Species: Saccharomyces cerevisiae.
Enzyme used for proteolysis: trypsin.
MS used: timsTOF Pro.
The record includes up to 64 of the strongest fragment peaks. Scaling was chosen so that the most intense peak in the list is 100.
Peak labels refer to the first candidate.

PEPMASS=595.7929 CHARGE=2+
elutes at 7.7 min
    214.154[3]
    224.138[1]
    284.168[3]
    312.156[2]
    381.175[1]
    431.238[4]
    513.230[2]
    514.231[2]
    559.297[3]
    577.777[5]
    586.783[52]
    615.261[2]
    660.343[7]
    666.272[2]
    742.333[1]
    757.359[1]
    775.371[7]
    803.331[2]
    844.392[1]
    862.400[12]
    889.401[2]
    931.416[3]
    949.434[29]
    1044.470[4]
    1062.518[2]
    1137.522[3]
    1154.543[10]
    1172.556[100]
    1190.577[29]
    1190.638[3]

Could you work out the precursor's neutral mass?
It is 1189.571 Da, since (m/z − 1.00728) × 2 gives that value.

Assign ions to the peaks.
  214.154 a2
  224.138 b2-H2O
  284.168 y2
  312.156 b3-NH3
  431.238 y3
  513.230 b5-H2O
  514.231 b9-NH3++
  559.297 y4
  586.783 parent-H2O++
  615.261 b6-NH3
  660.343 y5
  742.333 b7-H2O
  757.359 y6-H2O
  775.371 y6
  844.392 y7-H2O
  862.400 y7
  889.401 b8-H2O
  931.416 y8-H2O
  949.434 y8
  1044.470 b9
  1062.518 y9
  1190.577 parent

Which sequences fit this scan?
QISSDTQFHK - very strong, 99%

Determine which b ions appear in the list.
b9.

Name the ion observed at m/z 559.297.
mz=559.297; ion=y4; description=the last 4 residues (QFHK), charge 1+

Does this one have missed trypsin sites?
No.

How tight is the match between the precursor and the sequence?
That is an error of -1.3 ppm, since the calculated m/z is 595.7937.